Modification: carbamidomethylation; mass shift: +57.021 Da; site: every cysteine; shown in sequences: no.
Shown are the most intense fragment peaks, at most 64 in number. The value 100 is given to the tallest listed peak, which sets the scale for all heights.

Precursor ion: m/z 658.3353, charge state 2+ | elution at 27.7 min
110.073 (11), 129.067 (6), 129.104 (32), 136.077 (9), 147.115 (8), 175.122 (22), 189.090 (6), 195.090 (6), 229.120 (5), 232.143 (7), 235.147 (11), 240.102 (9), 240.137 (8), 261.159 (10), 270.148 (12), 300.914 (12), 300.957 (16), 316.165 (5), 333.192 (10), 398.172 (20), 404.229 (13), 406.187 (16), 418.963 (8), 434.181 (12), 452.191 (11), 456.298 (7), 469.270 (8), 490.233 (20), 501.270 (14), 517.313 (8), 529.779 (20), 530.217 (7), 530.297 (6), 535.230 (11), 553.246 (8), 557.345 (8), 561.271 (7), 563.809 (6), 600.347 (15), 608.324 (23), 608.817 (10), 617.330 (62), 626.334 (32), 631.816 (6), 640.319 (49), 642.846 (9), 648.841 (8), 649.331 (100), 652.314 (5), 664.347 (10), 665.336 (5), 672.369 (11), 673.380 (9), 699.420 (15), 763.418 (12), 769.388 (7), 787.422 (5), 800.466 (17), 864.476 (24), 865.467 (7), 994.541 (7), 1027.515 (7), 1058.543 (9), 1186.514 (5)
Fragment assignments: 175.122 is y1, 232.143 is y2, 333.192 is y3, 404.229 is y4, 517.313 is y5, 664.347 is y6, 763.418 is y7, 864.476 is y8, 501.270 is y9 2+, 1058.543 is y10, 529.779 is y10 2+, 452.191 is b4, 553.246 is b5, 652.314 is b6, 316.165 is y3-NH3, 699.420 is y7-CH4SO, 800.466 is y8-CH4SO, 469.270 is y9-CH4SO 2+, 240.102 is b2-H2O, 434.181 is b4-H2O, 535.230 is b5-H2O, 626.334 is precursor-CH4SO 2+, 649.331 is precursor-H2O 2+, 110.073 is immonium H
Interpretation: EQGHTVM[Oxidation]IATGR (confident)
Mods: oxidation on M7; Calculated mass: 1314.6350 Da; Mass error: +16.0 ppm; Backbone bonds with an ion: 10 of 11; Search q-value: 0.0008; Protein's organism: Brochothrix thermosphacta; Precursor neutral mass: 1314.656 Da

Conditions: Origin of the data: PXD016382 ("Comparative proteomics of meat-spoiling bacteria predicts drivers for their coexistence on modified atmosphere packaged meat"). Sample conditions: material: bacterial cells; medium: meat simulation medium; time: exponential growth phase. Proteolysis: trypsin. The peptide ions were fragmented by HCD; the mass spectrometer was Q Exactive HF-X.